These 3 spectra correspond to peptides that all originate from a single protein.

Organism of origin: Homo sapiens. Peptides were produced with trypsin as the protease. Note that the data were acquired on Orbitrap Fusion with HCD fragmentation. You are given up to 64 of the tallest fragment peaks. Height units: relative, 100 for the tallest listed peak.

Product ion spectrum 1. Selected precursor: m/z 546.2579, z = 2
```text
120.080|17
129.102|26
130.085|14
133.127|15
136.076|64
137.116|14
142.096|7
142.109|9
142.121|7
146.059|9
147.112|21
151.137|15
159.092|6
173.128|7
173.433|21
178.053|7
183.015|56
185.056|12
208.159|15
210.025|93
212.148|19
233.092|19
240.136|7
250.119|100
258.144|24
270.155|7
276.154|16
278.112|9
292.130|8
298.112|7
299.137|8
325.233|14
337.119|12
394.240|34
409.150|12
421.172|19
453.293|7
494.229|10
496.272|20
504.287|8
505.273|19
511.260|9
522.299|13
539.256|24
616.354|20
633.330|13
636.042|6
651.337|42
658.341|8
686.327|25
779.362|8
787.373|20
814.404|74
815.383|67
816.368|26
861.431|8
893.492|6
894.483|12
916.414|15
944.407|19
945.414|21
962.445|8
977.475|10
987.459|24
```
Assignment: NYYEQWGK[Label:2H(4)]
P(correct): 0.99
Competing matches: none found
Peak annotations: y1 = 151.137, y2 = 208.159, y3 = 394.240, y4 = 522.299, y5 = 651.337, y6 = 814.404, y7 = 977.475, b2 = 278.112, y1-18 = 133.127, y4-18 = 504.287, y4-17 = 505.273, y5-18 = 633.330, a2 = 250.119, internal YEQ = 421.172, imm Y = 136.076, imm W = 159.092

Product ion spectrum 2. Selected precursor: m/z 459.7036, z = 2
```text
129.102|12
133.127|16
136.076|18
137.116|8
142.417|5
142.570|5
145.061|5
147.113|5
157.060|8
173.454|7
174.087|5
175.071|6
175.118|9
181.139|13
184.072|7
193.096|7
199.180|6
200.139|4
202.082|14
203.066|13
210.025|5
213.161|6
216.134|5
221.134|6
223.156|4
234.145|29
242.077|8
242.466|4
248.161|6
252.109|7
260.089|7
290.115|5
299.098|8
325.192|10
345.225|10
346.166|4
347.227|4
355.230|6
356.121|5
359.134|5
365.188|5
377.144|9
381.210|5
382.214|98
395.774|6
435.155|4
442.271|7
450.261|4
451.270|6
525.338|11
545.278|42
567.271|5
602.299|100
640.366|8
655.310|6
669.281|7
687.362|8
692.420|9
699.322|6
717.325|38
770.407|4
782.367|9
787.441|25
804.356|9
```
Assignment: GGSDGYGSGR[Label:13C(6)]
P(correct): 0.99
Competing matches: none found
Peak annotations: y1 = 181.139, y3 = 325.192, y4 = 382.214, y5 = 545.278, y6 = 602.299, y7 = 717.325, y8 = 804.356, b3 = 202.082, y2-17 = 221.134, y4-17 = 365.188, b3-18 = 184.072, b4-18 = 299.098, b5-18 = 356.121, a3 = 174.087, internal GS = 145.061, internal SD-28 = 175.071, internal SD = 203.066, internal GSD-18 = 242.077, internal GSD = 260.089, imm Y = 136.076

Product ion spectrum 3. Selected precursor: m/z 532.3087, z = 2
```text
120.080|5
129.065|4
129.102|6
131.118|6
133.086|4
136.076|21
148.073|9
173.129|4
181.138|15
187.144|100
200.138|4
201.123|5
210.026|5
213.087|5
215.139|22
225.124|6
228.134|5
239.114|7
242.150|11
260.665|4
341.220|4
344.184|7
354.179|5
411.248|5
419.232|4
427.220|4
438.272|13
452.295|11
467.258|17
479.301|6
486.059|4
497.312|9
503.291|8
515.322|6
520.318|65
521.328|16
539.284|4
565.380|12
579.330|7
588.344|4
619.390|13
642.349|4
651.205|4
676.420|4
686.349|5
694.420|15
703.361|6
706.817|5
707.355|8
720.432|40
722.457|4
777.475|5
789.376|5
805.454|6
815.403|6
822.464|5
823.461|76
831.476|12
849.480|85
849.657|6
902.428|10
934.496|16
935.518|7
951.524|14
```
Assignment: TLETVPLER[Label:13C(6)]
P(correct): 0.99
Competing matches: none found
Peak annotations: y1 = 181.138, y4 = 520.318, y4(2+) = 260.665, y5 = 619.390, y6 = 720.432, y7 = 849.480, b2 = 215.139, b3 = 344.184, y4-17 = 503.291, y7-18 = 831.476, b4-18 = 427.220, a2 = 187.144, internal TV-28 = 173.129, internal TV = 201.123

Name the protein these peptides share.
Heterogeneous nuclear ribonucleoproteins A2/B1 (HNRNPA2B1, P22626).

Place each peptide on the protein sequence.
TLETVPLER (4-12), NYYEQWGK (39-46), GGSDGYGSGR (229-238).

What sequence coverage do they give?
8% of the protein: 27 of 353 residues.